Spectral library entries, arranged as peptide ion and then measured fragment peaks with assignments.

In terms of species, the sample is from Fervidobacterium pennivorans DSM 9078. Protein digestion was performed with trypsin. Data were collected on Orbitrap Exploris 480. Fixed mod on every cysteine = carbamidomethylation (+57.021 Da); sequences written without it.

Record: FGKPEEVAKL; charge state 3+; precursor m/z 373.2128
120.0807:999 = Imm-F
129.1021:794
130.0650:23
130.0867:51
132.1015:50 = y1+
139.0867:15
141.1020:29
143.1178:31
147.1128:108
159.0751:11
159.0915:69
169.0605:24
169.0974:36
186.1233:144
187.0866:16 = b2-H2O+
199.1082:24
200.1393:77
216.5864:24
217.0811:12
226.5305:26
226.5591:99
226.5781:16
227.1027:47
229.1170:14
242.1856:15 = y2-H2O+
252.1231:55
260.1967:103 = y2+
272.1497:13
312.1548:14
327.1466:12
330.1658:17
331.2338:50 = y3+
336.6790:12
356.1423:78 = PEE internal
357.2140:22
360.1795:13
361.2450:14
384.2192:25 = y7-H2O++
384.7144:19 = y7-NH3++
393.2235:89 = y7++
427.2178:13
430.3049:17 = y4+
432.1657:102
444.2250:14
455.2144:58 = PEEV internal
456.2119:16
459.3062:13
476.2717:62
485.7812:28 = y9++
498.2543:16
502.7702:12
503.2398:29
526.2498:40 = PEEVA internal
531.2327:107
543.2844:13
559.3456:14 = y5+
589.3553:16
654.3484:28 = PEEVAK internal
672.3583:29
688.3537:26
720.4221:18
767.4246:16 = y7-H2O+
785.4377:169 = y7+
787.4281:20
Assignment confidence: 0.99

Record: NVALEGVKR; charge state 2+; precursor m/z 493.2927
120.0806:28
129.1018:102
130.0862:31
136.0754:999
141.0657:43
141.1019:29
142.1219:49
143.1175:404
147.1121:59
152.1071:28
158.0920:63 = y1-NH3+
159.0763:25
169.0607:81
169.0968:28
169.1340:21
171.1128:100
175.1186:194 = y1+
186.0894:73
186.1234:200 = a2+
187.0711:125
187.1436:78
189.0871:40
193.0976:25
214.1188:95 = b2+
217.0819:34
221.0919:85
226.5370:66
226.5701:55
228.1345:31
249.1601:49
254.1487:56
260.1967:36
282.1453:21 = LEG-H2O internal
285.1556:101 = b3+
286.1891:21 = y2-NH3+
300.1556:28 = LEG internal
303.2133:42 = y2+
334.1753:22
350.1332:42
366.2058:49
371.1960:21
386.7356:23 = y7++
402.2820:66 = y3+
414.7154:52
423.2241:104
459.3012:32 = y4+
470.3343:38
479.7675:35
499.7686:22
508.2804:135
513.1954:21
531.3235:119
588.3488:70 = y5+
589.8130:46
642.3613:22
660.3670:223
701.4324:91 = y6+
731.4022:215
772.4796:208 = y7+
828.4197:113
845.4468:408
856.4144:42
873.4348:83
1015.5486:87
Assignment confidence: 0.99

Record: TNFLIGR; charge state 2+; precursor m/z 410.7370
120.0655:90
120.0805:908 = Imm-F
126.5000:82
129.0658:321
129.1021:469
130.0646:95
130.0864:212
136.0644:73
136.0754:461
143.0450:129
143.1176:687
147.1122:183
157.0969:81
157.1334:122
171.0751:148
171.1127:235
175.1198:428 = y1+
185.0538:114
185.1646:102
188.1038:107 = a2+
198.0865:104 = b2-H2O+
199.0708:183 = b2-NH3+
201.1226:121
212.1013:92
213.1601:119
215.1137:127 = y2-NH3+
216.0971:648 = b2+
223.1070:519
226.5383:579
226.5703:350
232.1403:411 = y2+
233.1646:138
249.1595:210
251.1027:280
253.0929:315
260.2365:76
261.1598:124
272.1227:96
274.1180:175
283.1402:121
318.1447:329
328.2010:120 = y3-NH3+
345.2239:999 = y3+
363.1644:91 = b3+
431.2291:211
446.7512:105
456.2919:504
458.3068:678 = y4+
517.3005:183
545.3420:176
569.3760:147
575.3287:145
605.3769:953 = y5+
644.3120:101
719.4226:138 = y6+
745.4302:162
Assignment confidence: 0.99

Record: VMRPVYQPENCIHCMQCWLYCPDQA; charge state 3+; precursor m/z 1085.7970
130.0649:72
133.0428:135 = Imm-C(cam)
136.0756:159 = Imm-Y
159.0911:131 = Imm-W
200.1026:220 = y2-H2O+
201.0864:196 = y2-NH3+
213.0874:233 = PD internal
218.1131:275 = y2+
226.5477:234
230.1147:120
244.0930:129 = EN internal
313.1510:59
316.1130:95 = y3-NH3+
324.0987:71 = YC internal
333.1408:90 = y3+
341.1448:467 = PEN internal
373.1174:151 = CPD internal
387.2166:93 = b3+
390.1439:94
395.1550:69
412.1812:78 = y4-H2O+
413.1658:224 = y4-NH3+
430.1927:999 = y4+
461.2459:62
501.1759:134 = PENC internal
572.2104:72 = y5-H2O+
573.1981:89 = y5-NH3+
590.2228:463 = y5+
626.3304:146
746.4012:65 = b6+
812.8968:61 = b13++
813.3920:67 = b13++ isotope
874.4585:273 = b7+
892.9086:117 = b14++
893.3935:126
922.9128:58
958.4222:122 = b15++
1008.9557:61
1022.4424:238 = b16++
1056.9684:144
1058.4453:59
1088.4811:103
1100.5568:66 = b9+
1102.4777:251 = b17++
1128.0148:59
1136.5060:67
1150.0145:97
1150.5020:113
1181.5128:226
1187.5055:85
1195.5104:242 = b18++
1206.5553:69
1238.0581:112
1239.5437:79
1252.0540:317 = b19++
1319.6165:65
1320.0875:102
1333.5868:170 = b20++
1368.0988:75
1368.5978:138
1413.6052:80 = b21++
1459.7142:91 = a12+
1487.7146:148 = b12+
1624.7736:149 = b13+
Assignment confidence: 0.99

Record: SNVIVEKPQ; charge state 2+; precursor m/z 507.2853
120.0808:207
129.1022:541
130.0862:184
136.0755:177
147.1128:103
157.0601:70
157.0965:57
159.0759:101
169.1334:95
173.1286:86
174.0873:68 = a2+
175.1069:95
175.1202:102
185.0560:105 = b2-NH3+
185.0918:143
185.1646:106
187.1438:50
191.1023:72
197.1277:62
199.1804:229
201.1238:69
202.0822:999 = b2+
203.1047:125
205.1185:113
213.1600:131
215.1394:107
219.1502:80
226.5517:168
240.1344:204
244.1290:501 = y2+
247.1436:50
256.1291:132
258.1448:100
286.1766:51
298.1763:129
301.1501:264 = b3+
303.1704:199
319.1870:70
321.1561:115
324.6706:68
327.1658:56
333.1844:365
369.2118:106
372.2246:125 = y3+
394.7158:93
406.7158:75
468.2429:100
485.2713:122
501.2671:119 = y4+
545.3361:67
590.3491:75
600.3351:304 = y5+
616.3019:123
665.3619:177
674.3851:82
683.3721:86
713.4170:195 = y6+
771.4079:68
788.4258:449
793.4202:59
794.4082:52
810.4319:121
811.4321:397
901.5103:51
Assignment confidence: 0.99